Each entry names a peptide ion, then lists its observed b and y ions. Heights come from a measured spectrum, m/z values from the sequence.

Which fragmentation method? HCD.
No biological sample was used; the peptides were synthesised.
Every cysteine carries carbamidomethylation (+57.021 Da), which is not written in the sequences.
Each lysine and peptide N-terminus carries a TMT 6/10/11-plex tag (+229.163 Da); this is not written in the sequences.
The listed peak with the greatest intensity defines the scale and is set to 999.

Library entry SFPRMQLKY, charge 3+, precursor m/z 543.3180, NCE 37
182.081 : 394 (y1+)
317.202 : 263 (b1+)
359.216 : 315 (b4++)
424.736 : 26 (b5++)
464.271 : 999 (b2+)
488.765 : 105 (b6++)
534.315 : 26 (y6++)
539.339 : 868 (y2+)
545.307 : 53 (b7++)
582.842 : 289 (y7++)
652.423 : 631 (y3+)
656.376 : 289 (y8++)
780.482 : 263 (y4+)
911.522 : 289 (y5+)
976.524 : 26 (b6+)
1089.608 : 79 (b7+)

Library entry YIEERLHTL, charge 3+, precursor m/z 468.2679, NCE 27
132.102 : 70 (y1+)
233.150 : 310 (y2+)
320.200 : 20 (y5++)
370.208 : 20 (y3+)
384.722 : 260 (y6++)
393.234 : 50 (b1+)
460.756 : 140 (b5++)
506.318 : 60 (b2+)
517.298 : 150 (b6++)
585.827 : 999 (b7++)
635.360 : 210 (b3+)
636.351 : 140 (b8++)
764.403 : 10 (b4+)

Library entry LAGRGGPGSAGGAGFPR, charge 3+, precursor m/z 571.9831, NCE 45
175.119 : 690 (y1+)
210.124 : 36 (y3++)
272.172 : 581 (y2+)
314.211 : 145 (b4++)
342.721 : 36 (b5++)
343.254 : 509 (b1+)
371.232 : 54 (b6++)
414.291 : 400 (b2+)
419.240 : 109 (y3+)
448.269 : 54 (b8++)
471.313 : 272 (b3+)
476.262 : 291 (y4+)
487.246 : 73 (y11++)
491.785 : 200 (b9++)
527.304 : 91 (b10++)
547.299 : 182 (y5+)
555.815 : 218 (b11++)
584.325 : 999 (b12++)
604.320 : 236 (y6+)
619.844 : 490 (b13++)
622.318 : 36 (y14++)
627.414 : 36 (b4+)
648.354 : 654 (b14++)
650.829 : 54 (y15++)
661.342 : 799 (y7+)
686.347 : 127 (y16++)
721.889 : 36 (b15++)
732.379 : 509 (y8+)
819.411 : 363 (y9+)
876.432 : 545 (y10+)
895.531 : 18 (b8+)
973.485 : 327 (y11+)
1030.506 : 200 (y12+)
1087.528 : 490 (y13+)
1167.643 : 54 (b12+)
1238.680 : 54 (b13+)
1243.629 : 18 (y14+)
1295.702 : 109 (b14+)

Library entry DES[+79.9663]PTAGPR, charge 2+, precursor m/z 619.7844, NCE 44
175.119 : 779 (y1+)
272.172 : 220 (y2+)
329.193 : 330 (y3+)
345.197 : 929 (b1+)
400.230 : 240 (y4+)
474.240 : 340 (b2+)
598.331 : 999 (y6+)

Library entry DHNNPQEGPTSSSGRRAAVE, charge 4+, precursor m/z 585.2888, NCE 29
148.060 : 50 (y1+)
241.632 : 90 (b2++)
298.653 : 400 (b3++)
345.197 : 110 (b1+)
355.675 : 809 (b4++)
404.201 : 190 (b5++)
468.230 : 100 (b6++)
482.256 : 280 (b2+)
510.265 : 20 (y10++)
532.752 : 90 (b7++)
543.604 : 669 (y16+++)
560.789 : 40 (y11++)
561.262 : 20 (b8++)
581.619 : 20 (y17+++)
596.299 : 240 (b3+)
609.315 : 230 (y12++)
637.826 : 859 (y13++)
665.319 : 40 (y19+++)
702.347 : 999 (y14++)
710.342 : 430 (b4+)
766.377 : 370 (y15++)
814.903 : 909 (y16++)
871.924 : 60 (y17++)

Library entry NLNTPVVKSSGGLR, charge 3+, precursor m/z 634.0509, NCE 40
175.119 : 999 (y1+)
288.203 : 47 (y2+)
344.213 : 500 (b1+)
402.246 : 62 (y4+)
457.297 : 250 (b2+)
467.288 : 78 (y7++)
489.278 : 78 (y5+)
516.822 : 109 (y8++)
571.340 : 531 (b3+)
576.310 : 156 (y6+)
614.882 : 359 (y10++)
662.921 : 109 (b8++)
665.406 : 94 (y11++)
672.388 : 390 (b4+)
722.428 : 125 (y12++)
778.464 : 62 (b11++)
778.970 : 140 (y13++)
806.975 : 140 (b12++)
863.517 : 281 (b13++)
868.509 : 156 (b6+)
933.568 : 125 (y7+)
967.577 : 47 (b7+)
1032.636 : 140 (y8+)
1228.757 : 328 (y10+)
1329.805 : 62 (y11+)